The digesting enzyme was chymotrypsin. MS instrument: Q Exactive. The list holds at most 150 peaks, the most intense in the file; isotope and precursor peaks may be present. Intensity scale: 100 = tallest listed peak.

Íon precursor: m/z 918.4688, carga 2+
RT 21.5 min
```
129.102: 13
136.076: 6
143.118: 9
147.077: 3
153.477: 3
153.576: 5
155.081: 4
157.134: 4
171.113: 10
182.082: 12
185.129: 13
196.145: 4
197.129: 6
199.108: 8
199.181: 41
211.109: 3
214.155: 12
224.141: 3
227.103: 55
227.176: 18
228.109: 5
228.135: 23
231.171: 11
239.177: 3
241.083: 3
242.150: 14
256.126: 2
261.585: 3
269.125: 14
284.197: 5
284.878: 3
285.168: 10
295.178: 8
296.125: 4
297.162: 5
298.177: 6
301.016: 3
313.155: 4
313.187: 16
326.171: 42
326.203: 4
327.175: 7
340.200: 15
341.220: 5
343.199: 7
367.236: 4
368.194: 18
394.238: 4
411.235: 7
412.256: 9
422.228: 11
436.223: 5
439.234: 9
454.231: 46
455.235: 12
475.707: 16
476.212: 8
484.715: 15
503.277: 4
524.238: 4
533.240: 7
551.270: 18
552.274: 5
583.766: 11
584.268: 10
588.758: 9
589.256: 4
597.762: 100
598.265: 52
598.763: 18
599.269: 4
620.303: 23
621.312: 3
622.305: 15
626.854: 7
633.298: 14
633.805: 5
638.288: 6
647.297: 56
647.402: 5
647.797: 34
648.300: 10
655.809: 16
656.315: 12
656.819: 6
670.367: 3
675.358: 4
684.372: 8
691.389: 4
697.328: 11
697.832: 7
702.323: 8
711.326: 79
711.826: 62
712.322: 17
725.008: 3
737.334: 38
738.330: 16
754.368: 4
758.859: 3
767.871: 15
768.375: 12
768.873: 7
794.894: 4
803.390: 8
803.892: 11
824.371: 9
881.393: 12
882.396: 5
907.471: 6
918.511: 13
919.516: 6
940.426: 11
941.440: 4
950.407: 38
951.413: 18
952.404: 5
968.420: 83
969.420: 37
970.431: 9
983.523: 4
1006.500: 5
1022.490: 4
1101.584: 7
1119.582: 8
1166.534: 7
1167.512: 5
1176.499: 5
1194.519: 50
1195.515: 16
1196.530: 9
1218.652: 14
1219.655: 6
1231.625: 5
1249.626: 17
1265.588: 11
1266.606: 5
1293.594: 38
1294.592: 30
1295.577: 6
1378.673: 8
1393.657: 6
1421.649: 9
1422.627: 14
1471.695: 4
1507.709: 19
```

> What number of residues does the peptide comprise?
17 residues.

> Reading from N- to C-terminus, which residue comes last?
L/I, that is, leucine or isoleucine.

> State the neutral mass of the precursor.
1834.923 Da, i.e. (m/z − 1.00728) × 2.

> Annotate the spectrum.
231.17 y2
285.17 b2
422.23 b3
551.27 b4
622.31 b5
737.33 b6
824.37 b7
881.39 b8
968.42 b9
484.72 b9 2+
533.24 b10 2+
1194.52 b11
597.76 b11 2+
1293.59 b12
647.30 b12 2+
1421.65 b13
711.33 b13 2+
767.87 b14 2+
803.39 b15 2+
284.20 y3-H2O
950.41 b9-H2O
475.71 b9-H2O 2+
524.24 b10-H2O 2+
1176.50 b11-H2O
588.76 b11-H2O 2+
638.29 b12-H2O 2+
702.32 b13-H2O 2+
758.86 b14-H2O 2+
394.24 a3
940.43 a9
1265.59 a12
1393.66 a13
143.12 internal AV-CO
157.13 internal IA-CO
171.11 internal AV
185.13 internal IA
199.11 internal PE-CO
214.16 internal QI-CO
227.10 internal PE
228.14 internal VQ
242.15 internal QI
313.19 internal QIA
326.17 internal PEV
341.22 internal VQI
412.26 internal VQIA
454.23 internal PEVQ
327.18 internal PEV 13C
455.24 internal PEVQ 13C
476.21 b9-H2O 2+ 13C
552.27 b4 13C
589.26 b11-H2O 2+ 13C
598.27 b11 2+ 13C
598.76 b11 2+ 13C2
599.27 b11 2+ 13C3
647.80 b12 2+ 13C
648.30 b12 2+ 13C2
711.83 b13 2+ 13C
712.32 b13 2+ 13C2
738.33 b6 13C
768.38 b14 2+ 13C
768.87 b14 2+ 13C2
803.89 b15 2+ 13C
882.40 b8 13C
951.41 b9-H2O 13C
969.42 b9 13C
970.43 b9 13C2
1195.52 b11 13C
1294.59 b12 13C

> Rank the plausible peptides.
RQHEADSGSPEVQIAVL [99%]

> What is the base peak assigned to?
Peak m/z 597.762 -> b11 2+: the first 11 residues (RQHEADSGSPE), charge 2+.

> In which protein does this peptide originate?
Small ribosomal subunit protein uS15 (rpsO, A0A0K2GIR7), residues 16 to 32.

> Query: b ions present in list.
b2, b3, b4, b5, b6, b7, b8, b9, b10, b11, b12, b13, b14 and b15.

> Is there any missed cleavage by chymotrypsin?
No.